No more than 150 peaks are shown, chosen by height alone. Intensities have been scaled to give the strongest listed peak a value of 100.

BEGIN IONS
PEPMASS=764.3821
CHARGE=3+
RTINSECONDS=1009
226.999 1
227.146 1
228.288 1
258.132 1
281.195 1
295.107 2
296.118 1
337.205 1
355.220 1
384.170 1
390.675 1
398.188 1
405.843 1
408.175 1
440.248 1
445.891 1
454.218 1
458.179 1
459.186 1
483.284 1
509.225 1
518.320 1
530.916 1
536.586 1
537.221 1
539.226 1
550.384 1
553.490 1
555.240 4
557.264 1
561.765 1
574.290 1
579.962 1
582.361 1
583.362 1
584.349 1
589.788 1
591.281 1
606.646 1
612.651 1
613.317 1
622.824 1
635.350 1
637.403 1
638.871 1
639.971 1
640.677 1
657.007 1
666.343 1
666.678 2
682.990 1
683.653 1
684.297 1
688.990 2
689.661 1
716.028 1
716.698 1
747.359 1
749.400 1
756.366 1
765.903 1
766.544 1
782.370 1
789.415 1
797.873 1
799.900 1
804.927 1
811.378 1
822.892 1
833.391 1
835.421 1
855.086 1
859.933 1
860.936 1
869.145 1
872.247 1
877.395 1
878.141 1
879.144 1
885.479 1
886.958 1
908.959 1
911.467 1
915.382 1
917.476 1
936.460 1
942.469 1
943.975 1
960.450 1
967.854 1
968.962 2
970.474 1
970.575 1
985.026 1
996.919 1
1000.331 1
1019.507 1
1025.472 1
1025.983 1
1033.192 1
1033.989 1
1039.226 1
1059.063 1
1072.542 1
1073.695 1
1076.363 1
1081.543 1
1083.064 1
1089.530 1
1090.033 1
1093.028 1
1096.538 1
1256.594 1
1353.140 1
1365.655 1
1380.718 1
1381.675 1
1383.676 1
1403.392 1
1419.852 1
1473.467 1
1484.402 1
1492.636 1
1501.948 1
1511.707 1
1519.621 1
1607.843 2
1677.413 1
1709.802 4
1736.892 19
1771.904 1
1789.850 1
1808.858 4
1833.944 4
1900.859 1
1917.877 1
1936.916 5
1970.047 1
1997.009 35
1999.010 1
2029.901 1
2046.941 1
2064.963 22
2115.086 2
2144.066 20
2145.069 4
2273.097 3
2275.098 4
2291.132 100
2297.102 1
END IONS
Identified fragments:
ion	m/z
y4	555.240
y5 +E	684.297
y12^2	747.359
y13^2 +T	797.873
y14 +D	1709.802
y15 +V	1808.858
y16 +Q	1936.916
y16^2	968.962
y17 +Q	2064.963
y17^3	688.990
y18^2 +L	1089.530
b4	483.284
b5 +V	582.361
b8 +DTS	885.479
b12	1380.718
b14 +NL	1607.843
b15 +E	1736.892
b16 +P	1833.944
b16^2	917.476
b17 +Y	1997.009
b18 +F	2144.066
b18^2	1072.542
y16-NH3^2	960.450
y17-H2O	2046.941
b15-H2O^2	859.933
b16-NH3^2	908.959
parent	2291.132
b18 13C	2145.069
Top candidate: LLQQVDTSTRTHNLEPYFE
ID confidence: 99%
Formula: C101H155N27O34 | Theoretical neutral mass: 2290.1230 Da | Precursor mass error: +0.7 ppm | Bonds covered: 14 of 18 | Protein's organism: Homo sapiens

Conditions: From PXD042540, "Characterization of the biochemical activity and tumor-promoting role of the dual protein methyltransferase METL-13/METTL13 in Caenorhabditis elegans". Organism(s): Caenorhabditis elegans. The peptides come from proteins digested with Glu-C.